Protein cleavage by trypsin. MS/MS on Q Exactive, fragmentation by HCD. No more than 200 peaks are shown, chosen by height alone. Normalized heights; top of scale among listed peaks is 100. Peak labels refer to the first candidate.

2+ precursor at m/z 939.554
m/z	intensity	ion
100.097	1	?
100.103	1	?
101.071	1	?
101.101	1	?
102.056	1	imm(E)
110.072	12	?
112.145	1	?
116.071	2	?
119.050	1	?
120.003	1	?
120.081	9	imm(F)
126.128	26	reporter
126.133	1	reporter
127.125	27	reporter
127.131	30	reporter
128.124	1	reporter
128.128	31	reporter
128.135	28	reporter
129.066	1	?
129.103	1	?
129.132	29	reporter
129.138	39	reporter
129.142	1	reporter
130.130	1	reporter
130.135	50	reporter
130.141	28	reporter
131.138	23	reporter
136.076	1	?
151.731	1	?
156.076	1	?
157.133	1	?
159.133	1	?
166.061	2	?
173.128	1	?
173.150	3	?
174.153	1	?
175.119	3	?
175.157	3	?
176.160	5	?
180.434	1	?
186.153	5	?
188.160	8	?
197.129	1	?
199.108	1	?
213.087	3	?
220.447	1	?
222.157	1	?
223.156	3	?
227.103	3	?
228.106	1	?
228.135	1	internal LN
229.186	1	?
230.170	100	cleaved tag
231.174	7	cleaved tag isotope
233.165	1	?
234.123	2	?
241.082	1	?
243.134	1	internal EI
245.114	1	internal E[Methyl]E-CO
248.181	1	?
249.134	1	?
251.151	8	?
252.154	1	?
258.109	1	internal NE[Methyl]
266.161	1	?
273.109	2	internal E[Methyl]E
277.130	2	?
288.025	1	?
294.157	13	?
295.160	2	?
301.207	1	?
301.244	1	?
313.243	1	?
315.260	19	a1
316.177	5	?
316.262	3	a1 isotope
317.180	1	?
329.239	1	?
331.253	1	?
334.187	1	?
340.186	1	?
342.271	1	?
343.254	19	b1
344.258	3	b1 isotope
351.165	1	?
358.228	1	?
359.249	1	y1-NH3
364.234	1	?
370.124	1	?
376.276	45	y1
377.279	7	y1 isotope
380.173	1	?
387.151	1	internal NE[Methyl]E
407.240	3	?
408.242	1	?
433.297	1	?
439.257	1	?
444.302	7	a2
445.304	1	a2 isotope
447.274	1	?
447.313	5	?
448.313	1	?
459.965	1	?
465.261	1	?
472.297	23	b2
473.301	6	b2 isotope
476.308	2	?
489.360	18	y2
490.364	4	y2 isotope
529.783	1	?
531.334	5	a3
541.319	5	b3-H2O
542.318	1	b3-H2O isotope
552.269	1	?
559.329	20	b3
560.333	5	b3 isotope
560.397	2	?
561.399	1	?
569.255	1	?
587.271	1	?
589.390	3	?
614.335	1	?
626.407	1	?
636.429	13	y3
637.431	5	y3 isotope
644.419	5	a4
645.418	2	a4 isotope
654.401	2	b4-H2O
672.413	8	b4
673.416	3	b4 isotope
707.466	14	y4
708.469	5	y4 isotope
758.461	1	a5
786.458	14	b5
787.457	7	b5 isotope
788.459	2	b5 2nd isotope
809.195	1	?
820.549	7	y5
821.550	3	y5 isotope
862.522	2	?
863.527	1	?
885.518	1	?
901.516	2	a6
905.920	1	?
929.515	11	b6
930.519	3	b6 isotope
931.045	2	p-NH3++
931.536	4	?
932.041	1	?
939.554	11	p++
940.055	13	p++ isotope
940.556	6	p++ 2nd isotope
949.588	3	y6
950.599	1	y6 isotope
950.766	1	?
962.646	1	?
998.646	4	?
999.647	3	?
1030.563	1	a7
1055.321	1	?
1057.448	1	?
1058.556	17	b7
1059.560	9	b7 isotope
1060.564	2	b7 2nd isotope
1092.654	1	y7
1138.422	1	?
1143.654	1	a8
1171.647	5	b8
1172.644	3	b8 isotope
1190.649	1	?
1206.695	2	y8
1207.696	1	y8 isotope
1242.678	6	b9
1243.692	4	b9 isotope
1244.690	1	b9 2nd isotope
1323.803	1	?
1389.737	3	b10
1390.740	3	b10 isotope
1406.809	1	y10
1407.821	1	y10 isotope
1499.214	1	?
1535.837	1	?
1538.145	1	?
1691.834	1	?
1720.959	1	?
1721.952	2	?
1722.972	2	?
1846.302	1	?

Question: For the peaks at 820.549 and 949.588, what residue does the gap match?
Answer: The match is glutamate (E): gap 129.039, residue mass 129.043.

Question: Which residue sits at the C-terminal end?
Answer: K, lysine.

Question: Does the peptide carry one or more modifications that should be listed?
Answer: Yes - a TMT 6/10/11-plex tag on the N-terminus, methylation on E6 and a TMT 6/10/11-plex tag on K12.

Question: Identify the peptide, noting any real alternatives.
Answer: [TMT6plex]-IESLNE[Methyl]EIAFLK[TMT6plex] [0.90]